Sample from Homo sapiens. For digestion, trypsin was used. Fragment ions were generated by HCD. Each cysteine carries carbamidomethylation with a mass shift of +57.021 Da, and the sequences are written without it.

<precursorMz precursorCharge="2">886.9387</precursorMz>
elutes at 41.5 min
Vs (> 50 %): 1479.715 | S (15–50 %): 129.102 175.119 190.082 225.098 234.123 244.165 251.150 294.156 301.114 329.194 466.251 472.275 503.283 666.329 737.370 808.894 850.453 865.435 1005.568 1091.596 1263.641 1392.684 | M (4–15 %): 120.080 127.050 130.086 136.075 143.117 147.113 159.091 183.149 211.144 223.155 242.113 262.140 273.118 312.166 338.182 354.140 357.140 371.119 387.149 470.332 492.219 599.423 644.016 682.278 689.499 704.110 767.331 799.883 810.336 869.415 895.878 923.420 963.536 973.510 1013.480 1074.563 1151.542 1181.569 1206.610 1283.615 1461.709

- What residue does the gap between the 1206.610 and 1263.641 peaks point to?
  Subtraction gives 57.031, which matches the residue mass of glycine (G) (57.021).

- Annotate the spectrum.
  a1 at 129.102; y1 at 175.119; HS internal at 225.098; b2 at 294.156; GDQ internal at 301.114; y3-NH3 at 312.166; y3 at 329.194; HSE internal at 354.140; y4 at 466.251; b4-H2O at 492.219; y6 at 666.329; b6 at 682.278; y7 at 737.370; b15++ at 799.883; y15++ at 808.894; b7 at 810.336; y8 at 850.453; b8 at 923.420; y9 at 963.536; y10-NH3 at 1074.563; y10 at 1091.596; y11 at 1206.610; y12 at 1263.641; y13 at 1392.684; y14-H2O at 1461.709; y14 at 1479.715

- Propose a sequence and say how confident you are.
  (+43.01)-LHSEGDQLLAAEHPGR, 0.99

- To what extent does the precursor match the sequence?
  Compared with the calculated m/z (886.9374), the error amounts to +1.5 ppm.

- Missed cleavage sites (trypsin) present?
  It has none.